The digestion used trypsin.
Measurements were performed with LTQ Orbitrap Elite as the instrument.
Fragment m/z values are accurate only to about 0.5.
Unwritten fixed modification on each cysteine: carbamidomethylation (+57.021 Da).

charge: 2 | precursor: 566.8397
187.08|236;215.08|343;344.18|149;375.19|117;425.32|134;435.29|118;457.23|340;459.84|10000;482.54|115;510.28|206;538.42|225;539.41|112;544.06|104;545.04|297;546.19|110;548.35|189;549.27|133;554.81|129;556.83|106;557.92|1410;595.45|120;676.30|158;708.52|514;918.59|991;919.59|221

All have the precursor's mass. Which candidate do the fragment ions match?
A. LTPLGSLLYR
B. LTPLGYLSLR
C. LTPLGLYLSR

C: LTPLGLYLSR. Count of matched b and y ions: 7 for A, 8 for B and 10 for C.

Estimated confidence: 0.99
Marked peaks: {"a2": 187.08, "b2": 215.08, "y8(2+)": 459.84, "y9(2+)": 510.28, "y4": 538.42, "precursor-H2O(2+)": 557.92, "b6": 595.45, "y6": 708.52, "y8": 918.59, "y8 M+1": 919.59}